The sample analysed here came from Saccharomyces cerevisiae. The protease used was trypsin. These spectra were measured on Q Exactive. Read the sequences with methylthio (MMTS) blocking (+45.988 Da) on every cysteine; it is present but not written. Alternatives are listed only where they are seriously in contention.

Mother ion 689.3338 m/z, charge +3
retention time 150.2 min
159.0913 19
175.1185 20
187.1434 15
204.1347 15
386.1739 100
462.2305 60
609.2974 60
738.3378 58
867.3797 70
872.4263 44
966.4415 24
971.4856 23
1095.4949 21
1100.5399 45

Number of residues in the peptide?
The peptide is 16 residues long.

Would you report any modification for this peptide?
No, nothing to report.

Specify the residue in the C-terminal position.
Arginine, written R.

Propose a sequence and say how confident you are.
KWLEEWVEVEEFGTER
Estimated confidence: 99%

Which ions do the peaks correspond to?
imm(W) (159.09) | y1 (175.12) | y4 (462.23) | y5 (609.30) | y6 (738.34) | y7 (867.38) | b6 (872.43) | y8 (966.44) | b7 (971.49) | y9 (1095.49) | b8 (1100.54)